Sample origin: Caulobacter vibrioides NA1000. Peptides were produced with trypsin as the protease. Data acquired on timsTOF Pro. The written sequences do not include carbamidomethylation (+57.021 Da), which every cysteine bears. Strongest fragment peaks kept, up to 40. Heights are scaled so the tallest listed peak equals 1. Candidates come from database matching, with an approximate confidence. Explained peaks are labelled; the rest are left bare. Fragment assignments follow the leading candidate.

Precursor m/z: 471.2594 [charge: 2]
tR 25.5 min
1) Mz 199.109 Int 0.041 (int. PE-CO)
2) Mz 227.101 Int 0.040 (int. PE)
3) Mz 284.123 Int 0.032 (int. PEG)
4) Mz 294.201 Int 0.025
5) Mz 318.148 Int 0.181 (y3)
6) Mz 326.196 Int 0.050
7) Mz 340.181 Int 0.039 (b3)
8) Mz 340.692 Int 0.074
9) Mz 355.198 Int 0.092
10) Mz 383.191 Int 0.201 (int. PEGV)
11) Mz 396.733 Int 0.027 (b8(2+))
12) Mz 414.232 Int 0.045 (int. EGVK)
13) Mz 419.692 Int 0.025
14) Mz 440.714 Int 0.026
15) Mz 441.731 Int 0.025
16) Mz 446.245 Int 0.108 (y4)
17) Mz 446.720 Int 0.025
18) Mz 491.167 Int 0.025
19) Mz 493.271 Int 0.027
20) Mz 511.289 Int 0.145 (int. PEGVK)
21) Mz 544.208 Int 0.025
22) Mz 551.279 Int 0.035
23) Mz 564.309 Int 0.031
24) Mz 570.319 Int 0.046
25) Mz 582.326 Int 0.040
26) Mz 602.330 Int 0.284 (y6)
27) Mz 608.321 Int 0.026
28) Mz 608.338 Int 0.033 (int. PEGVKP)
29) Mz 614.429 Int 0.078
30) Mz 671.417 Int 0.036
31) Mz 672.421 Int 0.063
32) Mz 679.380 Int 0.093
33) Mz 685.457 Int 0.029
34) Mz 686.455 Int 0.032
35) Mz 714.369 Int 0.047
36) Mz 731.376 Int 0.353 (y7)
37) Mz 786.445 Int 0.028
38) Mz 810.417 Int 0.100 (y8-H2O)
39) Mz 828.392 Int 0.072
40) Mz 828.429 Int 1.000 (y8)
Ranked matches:
- LPEGVKPAM [0.99]
Modifications: none
Theoretical neutral mass: 940.5052 Da
Matched intensity: 71%
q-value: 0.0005
Protein: Large ribosomal subunit protein bL25 (rplY, B8GZU9)
Location: 165-173
Protein's organism: Caulobacter vibrioides
Cleavage: one end was not made by the enzyme
Stretches of unproven order: G4-V5, P7-A8